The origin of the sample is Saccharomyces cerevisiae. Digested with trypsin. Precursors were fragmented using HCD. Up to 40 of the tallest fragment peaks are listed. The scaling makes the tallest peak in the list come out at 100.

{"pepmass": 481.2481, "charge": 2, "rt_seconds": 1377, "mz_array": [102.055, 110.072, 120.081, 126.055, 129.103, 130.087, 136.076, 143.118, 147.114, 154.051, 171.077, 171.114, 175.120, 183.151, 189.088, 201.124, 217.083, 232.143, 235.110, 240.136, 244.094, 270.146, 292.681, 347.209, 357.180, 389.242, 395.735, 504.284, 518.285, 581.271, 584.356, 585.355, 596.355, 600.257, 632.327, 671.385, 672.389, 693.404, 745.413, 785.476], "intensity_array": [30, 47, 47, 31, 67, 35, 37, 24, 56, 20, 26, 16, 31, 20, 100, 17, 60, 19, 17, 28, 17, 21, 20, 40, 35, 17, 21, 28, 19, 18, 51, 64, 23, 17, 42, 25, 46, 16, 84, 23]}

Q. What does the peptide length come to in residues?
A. Peptide length = 8 residues.

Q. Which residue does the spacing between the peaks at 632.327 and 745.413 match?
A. The gap equals 113.086 and corresponds to leucine or isoleucine (L/I), which has a residue mass of 113.084.

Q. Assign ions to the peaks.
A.
* 147.114 = y1 +K
* 389.242 = y3 +LE
* 518.285 = y4 +E
* 632.327 = y5 +N
* 745.413 = y6 +L
* 217.083 = b2 +SE
* 129.103 = y1-H2O
* 130.087 = y1-NH3
* 189.088 = a2
* 357.180 = int ELN
* 102.055 = imm. E

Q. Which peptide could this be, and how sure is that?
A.
#1 SELNELEK - 0.99

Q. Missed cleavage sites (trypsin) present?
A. Missed sites: 0.

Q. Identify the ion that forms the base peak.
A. m/z 189.088 = a2; the first 2 residues (SE), charge 1+, minus CO.

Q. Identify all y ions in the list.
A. y1, y3, y4, y5 and y6.